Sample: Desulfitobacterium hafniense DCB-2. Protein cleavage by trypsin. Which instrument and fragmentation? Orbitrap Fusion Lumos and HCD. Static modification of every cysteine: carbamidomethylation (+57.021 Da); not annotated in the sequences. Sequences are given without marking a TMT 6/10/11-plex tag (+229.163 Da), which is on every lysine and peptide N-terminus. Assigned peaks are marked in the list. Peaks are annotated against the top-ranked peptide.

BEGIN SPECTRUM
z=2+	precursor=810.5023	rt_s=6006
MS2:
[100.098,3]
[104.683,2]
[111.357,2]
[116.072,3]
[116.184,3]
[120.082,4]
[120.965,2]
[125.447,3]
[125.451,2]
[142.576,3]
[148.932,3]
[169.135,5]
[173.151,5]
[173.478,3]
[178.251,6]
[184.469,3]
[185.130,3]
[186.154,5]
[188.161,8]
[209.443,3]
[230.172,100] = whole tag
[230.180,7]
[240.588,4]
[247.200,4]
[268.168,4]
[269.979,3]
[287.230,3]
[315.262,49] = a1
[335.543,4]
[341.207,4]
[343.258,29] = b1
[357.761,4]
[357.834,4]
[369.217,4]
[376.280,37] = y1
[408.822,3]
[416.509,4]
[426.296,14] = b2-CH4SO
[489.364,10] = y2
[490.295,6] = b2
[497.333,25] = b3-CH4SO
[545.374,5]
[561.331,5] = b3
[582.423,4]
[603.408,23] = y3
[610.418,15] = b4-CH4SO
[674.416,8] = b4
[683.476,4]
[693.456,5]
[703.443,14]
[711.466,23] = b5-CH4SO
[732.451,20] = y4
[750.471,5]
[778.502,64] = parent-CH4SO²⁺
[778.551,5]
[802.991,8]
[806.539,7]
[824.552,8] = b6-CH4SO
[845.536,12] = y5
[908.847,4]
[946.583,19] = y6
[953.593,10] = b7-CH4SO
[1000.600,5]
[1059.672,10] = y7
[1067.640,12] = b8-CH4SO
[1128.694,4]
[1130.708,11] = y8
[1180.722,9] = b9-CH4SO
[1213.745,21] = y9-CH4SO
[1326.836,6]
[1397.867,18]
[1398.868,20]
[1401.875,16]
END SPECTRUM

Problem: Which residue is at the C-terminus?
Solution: That is lysine (K).

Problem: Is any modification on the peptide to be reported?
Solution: Yes, list oxidation on M2.

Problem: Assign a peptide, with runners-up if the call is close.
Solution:
* IM[+15.9949]ALTIENLK [0.99]

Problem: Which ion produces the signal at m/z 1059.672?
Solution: The ion observed at m/z 1059.672 is y7. It represents the last 7 residues (LTIENLK), charge 1+.

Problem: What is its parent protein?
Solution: D-isomer specific 2-hydroxyacid dehydrogenase NAD-binding (Dhaf_2079, B8FRX8), residues 296 to 305.

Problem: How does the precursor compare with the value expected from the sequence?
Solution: The expected m/z is 810.4940, making the error +10.3 ppm.